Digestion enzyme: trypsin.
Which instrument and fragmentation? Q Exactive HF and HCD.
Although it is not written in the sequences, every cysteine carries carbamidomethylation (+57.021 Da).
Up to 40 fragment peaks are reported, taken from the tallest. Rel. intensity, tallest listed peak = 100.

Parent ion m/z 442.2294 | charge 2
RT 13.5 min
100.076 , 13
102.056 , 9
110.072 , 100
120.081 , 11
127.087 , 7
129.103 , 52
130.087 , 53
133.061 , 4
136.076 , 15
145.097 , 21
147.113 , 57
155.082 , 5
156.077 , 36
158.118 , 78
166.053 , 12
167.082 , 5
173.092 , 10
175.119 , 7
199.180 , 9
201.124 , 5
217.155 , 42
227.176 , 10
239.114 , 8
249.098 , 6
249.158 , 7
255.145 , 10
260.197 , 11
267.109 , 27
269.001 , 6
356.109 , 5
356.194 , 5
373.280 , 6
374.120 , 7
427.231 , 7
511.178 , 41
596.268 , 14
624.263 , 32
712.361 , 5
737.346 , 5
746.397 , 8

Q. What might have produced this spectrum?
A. HEEDLLK - 0.99

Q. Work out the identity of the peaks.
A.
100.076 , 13 unknown
102.056 , 9 immonium E
110.072 , 100 immonium H
120.081 , 11 unknown
127.087 , 7 unknown
129.103 , 52 y1-H2O
130.087 , 53 y1-NH3
133.061 , 4 unknown
136.076 , 15 unknown
145.097 , 21 unknown
147.113 , 57 y1
155.082 , 5 unknown
156.077 , 36 unknown
158.118 , 78 unknown
166.053 , 12 unknown
167.082 , 5 unknown
173.092 , 10 unknown
175.119 , 7 unknown
199.180 , 9 internal-LL-CO
201.124 , 5 unknown
217.155 , 42 unknown
227.176 , 10 internal-LL
239.114 , 8 a2
249.098 , 6 b2-H2O
249.158 , 7 unknown
255.145 , 10 unknown
260.197 , 11 y2
267.109 , 27 b2
269.001 , 6 unknown
356.109 , 5 internal-EED-H2O
356.194 , 5 unknown
373.280 , 6 y3
374.120 , 7 internal-EED
427.231 , 7 unknown
511.178 , 41 b4
596.268 , 14 a5
624.263 , 32 b5
712.361 , 5 unknown
737.346 , 5 b6
746.397 , 8 y6